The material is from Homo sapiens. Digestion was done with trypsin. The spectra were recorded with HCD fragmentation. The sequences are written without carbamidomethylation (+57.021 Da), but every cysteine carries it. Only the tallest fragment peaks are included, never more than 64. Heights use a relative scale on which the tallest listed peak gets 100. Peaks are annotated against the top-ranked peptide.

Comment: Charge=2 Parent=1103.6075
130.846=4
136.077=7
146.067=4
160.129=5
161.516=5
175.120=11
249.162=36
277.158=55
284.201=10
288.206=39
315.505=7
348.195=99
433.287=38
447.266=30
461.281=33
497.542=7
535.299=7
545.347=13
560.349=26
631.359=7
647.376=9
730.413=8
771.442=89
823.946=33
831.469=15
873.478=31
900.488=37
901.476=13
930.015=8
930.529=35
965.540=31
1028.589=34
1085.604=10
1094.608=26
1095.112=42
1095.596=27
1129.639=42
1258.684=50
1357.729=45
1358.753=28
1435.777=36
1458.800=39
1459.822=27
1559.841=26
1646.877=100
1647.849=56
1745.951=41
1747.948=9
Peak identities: Imm-Y (136.077), y1 (175.120), a2 (249.162), b2 (277.158), int AIV (284.201), y2 (288.206), b3 (348.195), a4 (433.287), b4 (461.281), y4 (545.347), b5 (560.349), b6 (647.376), b7-H2O (730.413), y6 (771.442), y14^2+ (823.946), b8-H2O (831.469), y15^2+ (873.478), y7 (900.488), y16^2+ (930.015), b9-H2O (930.529), y17^2+ (965.540), y8 (1028.589), parent-H2O^2+ (1094.608), parent-NH3^2+ (1095.112), y9 (1129.639), y10 (1258.684), y11 (1357.729), b13 (1435.777), y12 (1458.800), y13 (1559.841), y14 (1646.877), y15 (1745.951)
Peptide call: YIAIVSTTVETKEPEKEIR (99%)
Modified residues: none
Calculated monoisotopic mass: 2205.1893 Da
Error: +5.1 ppm
Explained intensity: 82%
Observed mass: 2205.200 Da
Stretches of unproven order: Y1-I2, P14-E15, K16-E17